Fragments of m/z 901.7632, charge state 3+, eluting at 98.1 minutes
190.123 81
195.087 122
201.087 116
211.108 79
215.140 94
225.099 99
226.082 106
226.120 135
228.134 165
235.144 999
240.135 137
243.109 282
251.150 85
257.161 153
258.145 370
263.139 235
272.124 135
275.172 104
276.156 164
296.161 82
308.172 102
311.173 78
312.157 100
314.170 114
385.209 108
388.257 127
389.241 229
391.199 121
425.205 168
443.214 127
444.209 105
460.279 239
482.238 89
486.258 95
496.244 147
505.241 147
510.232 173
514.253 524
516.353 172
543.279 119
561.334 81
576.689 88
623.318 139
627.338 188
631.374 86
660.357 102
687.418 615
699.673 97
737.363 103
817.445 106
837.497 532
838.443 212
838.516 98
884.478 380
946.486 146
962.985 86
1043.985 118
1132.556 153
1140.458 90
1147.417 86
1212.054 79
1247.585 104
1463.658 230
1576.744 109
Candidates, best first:
#1 YVQNITDVGHLTDDADEGEDKIQK | 99%
Modifications: none
Elemental formula: C114H179N31O45
Precursor error: +0.2 ppm
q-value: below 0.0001
Organism: Chlorobaculum tepidum
Observed mass: 2702.268 Da
Residues the ladder does not order: Y1-V2, I5-H10, T12-D13, A15-D16, G18-E19, Q23-K24
Ion assignments: 235.144 is a2, 257.161 is y2-H2O, 258.145 is y2-NH3, 263.139 is b2, 272.124 is int DVG, 275.172 is y2, 308.172 is int GHL, 388.257 is y3, 391.199 is b3, 444.209 is int NITD, 486.258 is int EDKI, 505.241 is b4, 516.353 is y4, 631.374 is y5, 817.445 is y7, 946.486 is y8, 1132.556 is y10, 1247.585 is y11, 1463.658 is y13, 1576.744 is y14

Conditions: The origin of the sample is Chlorobaculum tepidum TLS. Conditions of this sample: material: whole cell lysate; time: 20 hours post incubation. Enzymatic digestion was performed using trypsin. MS2 fragmentation method: HCD.